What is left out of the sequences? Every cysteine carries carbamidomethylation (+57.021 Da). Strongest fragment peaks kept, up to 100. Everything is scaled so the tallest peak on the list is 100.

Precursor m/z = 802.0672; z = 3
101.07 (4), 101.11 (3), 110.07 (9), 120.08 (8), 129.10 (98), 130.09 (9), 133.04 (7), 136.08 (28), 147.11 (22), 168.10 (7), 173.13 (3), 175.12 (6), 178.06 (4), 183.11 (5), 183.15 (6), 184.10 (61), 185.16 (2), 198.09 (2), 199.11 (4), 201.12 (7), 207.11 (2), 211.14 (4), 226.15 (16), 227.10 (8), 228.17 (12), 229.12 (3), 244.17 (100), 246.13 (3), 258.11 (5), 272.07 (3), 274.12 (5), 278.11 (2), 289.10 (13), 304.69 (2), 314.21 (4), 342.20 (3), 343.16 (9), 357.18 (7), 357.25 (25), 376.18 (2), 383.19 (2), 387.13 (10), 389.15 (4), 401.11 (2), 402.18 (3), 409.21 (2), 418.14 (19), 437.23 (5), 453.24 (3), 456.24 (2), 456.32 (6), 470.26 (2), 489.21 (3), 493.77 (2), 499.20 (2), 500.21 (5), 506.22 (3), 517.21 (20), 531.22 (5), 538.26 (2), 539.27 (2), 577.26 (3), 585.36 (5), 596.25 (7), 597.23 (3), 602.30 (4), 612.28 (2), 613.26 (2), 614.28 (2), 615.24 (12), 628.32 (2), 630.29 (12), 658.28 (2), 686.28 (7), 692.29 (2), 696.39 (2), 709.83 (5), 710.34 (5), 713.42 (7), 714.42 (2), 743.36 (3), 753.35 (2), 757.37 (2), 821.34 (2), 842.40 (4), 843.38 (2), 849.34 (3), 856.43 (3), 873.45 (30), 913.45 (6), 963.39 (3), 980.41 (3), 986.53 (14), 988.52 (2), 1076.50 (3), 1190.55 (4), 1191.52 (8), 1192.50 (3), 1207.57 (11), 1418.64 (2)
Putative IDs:
- VKPECLDAYNK[Succinyl]ICQEVLPK (prob. 90%)
Modified residues: succinylation on K11; Monoisotopic mass: 2403.1814 Da; Share of listed intensity explained: 66%; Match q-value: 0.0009; Organism: Mus musculus; Peptide ends: one end was not made by the enzyme; Order not fixed by the main ion series: V1-K2, P3-D7
Labelled peaks:
| m/z | ion |
|---|---|
| 101.07 | imm Q |
| 101.11 | imm K |
| 129.10 | y1-18 |
| 130.09 | y1-17 |
| 133.04 | imm C(cam) |
| 136.08 | imm Y |
| 147.11 | y1 |
| 211.14 | b2-17 |
| 226.15 | y2-18 |
| 228.17 | b2 |
| 244.17 | y2 |
| 342.20 | int(EVL) |
| 357.18 | int(QEV) |
| 357.25 | y3 |
| 387.13 | int(PEC) |
| 389.15 | int(CLD) |
| 402.18 | int(ICQ) |
| 418.14 | int(CQE) |
| 437.23 | y7(2+) |
| 456.24 | int(NK[Succinyl]I) |
| 456.32 | y4 |
| 470.26 | int(QEVL) |
| 493.77 | y8(2+) |
| 506.22 | int(YNK[Succinyl]) |
| 517.21 | int(CQEV) |
| 531.22 | int(ICQE) |
| 577.26 | int(AYNK[Succinyl]) |
| 585.36 | y5 |
| 615.24 | int(PECLD) |
| 630.29 | int(K[Succinyl]ICQ) |
| 686.28 | int(PECLDA) |
| 696.39 | y6-17 |
| 709.83 | b11(2+) |
| 710.34 | b11(2+) 13C |
| 713.42 | y6 |
| 757.37 | b12-18(2+) |
| 842.40 | b7 |
| 856.43 | y7-17 |
| 873.45 | y7 |
| 913.45 | b8 |
| 986.53 | y8 |
| 1076.50 | b9 |
| 1190.55 | b10 |
| 1418.64 | b11 |

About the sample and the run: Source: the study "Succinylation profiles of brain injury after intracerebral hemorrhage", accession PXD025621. Sample organism: Mus musculus. Sample details: strain: C57BL/6; material: brain tissue; treatment: sham (saline injection); time: 3 days after surgery; extract: succinyllysine-enriched peptides. Digestion was done with trypsin. Fragmentation by HCD; spectra measured on Q Exactive HF.